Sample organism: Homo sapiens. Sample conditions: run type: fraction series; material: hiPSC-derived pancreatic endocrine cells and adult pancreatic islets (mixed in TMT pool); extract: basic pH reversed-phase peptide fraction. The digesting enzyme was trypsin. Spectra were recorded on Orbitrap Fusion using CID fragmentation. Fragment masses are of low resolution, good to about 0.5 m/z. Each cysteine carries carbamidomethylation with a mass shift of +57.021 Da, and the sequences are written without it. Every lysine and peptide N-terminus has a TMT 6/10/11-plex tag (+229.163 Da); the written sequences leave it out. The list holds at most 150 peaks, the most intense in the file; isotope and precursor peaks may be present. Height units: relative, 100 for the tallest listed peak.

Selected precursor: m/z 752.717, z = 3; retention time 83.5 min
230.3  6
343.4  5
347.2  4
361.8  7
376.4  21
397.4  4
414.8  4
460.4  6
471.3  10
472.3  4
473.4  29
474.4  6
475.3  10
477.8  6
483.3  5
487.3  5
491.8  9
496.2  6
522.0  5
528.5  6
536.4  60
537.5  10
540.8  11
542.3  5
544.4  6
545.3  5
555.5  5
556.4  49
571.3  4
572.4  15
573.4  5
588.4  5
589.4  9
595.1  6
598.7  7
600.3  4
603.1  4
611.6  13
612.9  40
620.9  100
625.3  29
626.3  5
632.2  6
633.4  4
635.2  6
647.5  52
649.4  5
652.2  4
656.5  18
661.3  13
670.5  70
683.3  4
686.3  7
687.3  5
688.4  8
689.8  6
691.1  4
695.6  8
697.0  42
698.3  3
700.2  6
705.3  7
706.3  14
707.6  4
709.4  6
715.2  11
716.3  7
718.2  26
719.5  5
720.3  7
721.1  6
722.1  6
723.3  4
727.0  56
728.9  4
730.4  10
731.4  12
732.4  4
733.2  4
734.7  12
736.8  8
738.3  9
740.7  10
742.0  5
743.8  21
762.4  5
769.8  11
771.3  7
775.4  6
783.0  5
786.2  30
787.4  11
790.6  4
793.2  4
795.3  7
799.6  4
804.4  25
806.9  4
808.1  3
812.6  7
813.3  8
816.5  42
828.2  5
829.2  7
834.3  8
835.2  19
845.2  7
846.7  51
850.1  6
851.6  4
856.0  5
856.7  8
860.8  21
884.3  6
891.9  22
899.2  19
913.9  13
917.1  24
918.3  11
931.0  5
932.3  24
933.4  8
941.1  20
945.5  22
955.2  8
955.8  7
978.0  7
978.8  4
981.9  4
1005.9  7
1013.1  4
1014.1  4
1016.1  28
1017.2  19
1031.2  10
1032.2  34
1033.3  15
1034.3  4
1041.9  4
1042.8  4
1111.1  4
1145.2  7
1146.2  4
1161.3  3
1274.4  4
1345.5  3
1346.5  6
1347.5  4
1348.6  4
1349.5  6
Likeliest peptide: EHEPPYEISVQEEITAR
Posterior probability: 99%
Could also be: nothing close
Matched intensity: 29%
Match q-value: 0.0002
Source protein: 4'-phosphopantetheine phosphatase (PANK4, Q9NVE7)
Location: 74-90
Peak annotations:
m/z 347.2: y3
m/z 589.4: y5
m/z 718.2: y6
m/z 846.7: y7
m/z 945.5: y8
m/z 473.4: y8^2
m/z 1032.2: y9
m/z 816.5: y14^2
m/z 496.2: b2
m/z 625.3: b3
m/z 491.8: b6^2
m/z 556.4: b7^2
m/z 612.9: b8^2
m/z 656.5: b9^2
m/z 706.3: b10^2
m/z 769.8: b11^2
m/z 899.2: b13^2
m/z 647.5: b9-18^2
m/z 697.0: b10-18^2
m/z 626.3: b3 M+1
m/z 1033.3: y9 M+1